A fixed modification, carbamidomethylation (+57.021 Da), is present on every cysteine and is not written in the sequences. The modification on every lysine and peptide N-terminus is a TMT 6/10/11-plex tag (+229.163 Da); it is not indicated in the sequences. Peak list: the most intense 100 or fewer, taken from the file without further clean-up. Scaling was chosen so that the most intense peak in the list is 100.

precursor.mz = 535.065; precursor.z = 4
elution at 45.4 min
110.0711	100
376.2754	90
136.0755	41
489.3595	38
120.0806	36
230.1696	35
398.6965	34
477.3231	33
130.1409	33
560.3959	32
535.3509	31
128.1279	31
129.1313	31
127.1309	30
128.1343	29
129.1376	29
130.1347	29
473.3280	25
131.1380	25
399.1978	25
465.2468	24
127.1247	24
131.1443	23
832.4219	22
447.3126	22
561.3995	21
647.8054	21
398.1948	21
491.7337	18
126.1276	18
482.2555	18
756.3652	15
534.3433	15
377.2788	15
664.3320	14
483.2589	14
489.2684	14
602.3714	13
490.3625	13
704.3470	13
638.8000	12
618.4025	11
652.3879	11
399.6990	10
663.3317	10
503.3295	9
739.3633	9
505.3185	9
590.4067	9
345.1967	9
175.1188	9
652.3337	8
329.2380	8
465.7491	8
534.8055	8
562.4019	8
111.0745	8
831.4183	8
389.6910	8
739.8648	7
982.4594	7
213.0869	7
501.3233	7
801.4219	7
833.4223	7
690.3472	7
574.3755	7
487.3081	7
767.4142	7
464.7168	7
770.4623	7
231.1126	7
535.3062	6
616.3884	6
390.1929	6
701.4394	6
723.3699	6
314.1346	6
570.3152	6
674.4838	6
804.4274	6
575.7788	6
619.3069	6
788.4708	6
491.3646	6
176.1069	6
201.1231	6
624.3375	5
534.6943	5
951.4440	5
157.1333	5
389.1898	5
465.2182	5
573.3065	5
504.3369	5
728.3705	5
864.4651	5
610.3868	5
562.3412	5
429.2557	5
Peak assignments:
- immonium H, 110.0711
- immonium H isotope, 111.0745
- reporter ion, 126.1276
- reporter ion, 127.1247
- reporter ion, 127.1309
- reporter ion, 128.1279
- reporter ion, 128.1343
- reporter ion, 129.1313
- reporter ion, 129.1376
- reporter ion, 130.1347
- reporter ion, 130.1409
- reporter ion, 131.1380
- reporter ion, 131.1443
- tag ion, 230.1696
- y1, 376.2754
- y1 isotope, 377.2788
- y2, 447.3126
- b6²⁺, 465.2468
- b6²⁺ isotope, 465.7491
- y3, 560.3959
- y3 isotope, 561.3995
- y3 2nd isotope, 562.4019
- b8²⁺, 570.3152
Peptide: AELRDDPIISTHLAK, very high
Share of listed intensity explained: 44%; Bond coverage: 5 of 14; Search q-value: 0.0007; Protein: 26S proteasome non-ATPase regulatory subunit 11 (Psmd11, Q8BG32); Residues: 311-325; Organism: Mus musculus; Residues whose order the peaks leave open: A1-D6, P7-I8, I9-H12

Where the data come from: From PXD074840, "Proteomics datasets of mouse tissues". In terms of species, the sample is from Mus musculus. Sample details: strain: C57BL/6N; sex: male and female mixed in TMT set. For digestion, trypsin was used. Peptides were fragmented with HCD and the spectra were recorded on Orbitrap Exploris 240.